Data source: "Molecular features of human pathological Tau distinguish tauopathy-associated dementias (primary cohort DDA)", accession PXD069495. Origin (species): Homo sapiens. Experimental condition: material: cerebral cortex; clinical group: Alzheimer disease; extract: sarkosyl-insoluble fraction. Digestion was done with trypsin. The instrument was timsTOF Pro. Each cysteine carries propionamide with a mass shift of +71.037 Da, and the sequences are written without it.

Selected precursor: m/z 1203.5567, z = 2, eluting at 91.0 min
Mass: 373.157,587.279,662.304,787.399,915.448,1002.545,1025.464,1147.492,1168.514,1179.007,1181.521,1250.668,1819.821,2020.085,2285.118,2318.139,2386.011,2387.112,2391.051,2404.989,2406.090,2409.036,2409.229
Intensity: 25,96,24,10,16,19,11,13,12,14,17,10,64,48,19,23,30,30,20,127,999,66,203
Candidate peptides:
#1 (pyro)-QFNLTPPICEQAEYHMFQR (low, 60%)
Neutral mass: 2405.099 Da
What each peak is: [(1819.82, "y14"), (373.16, "b3"), (587.28, "b5"), (2406.09, "parent")]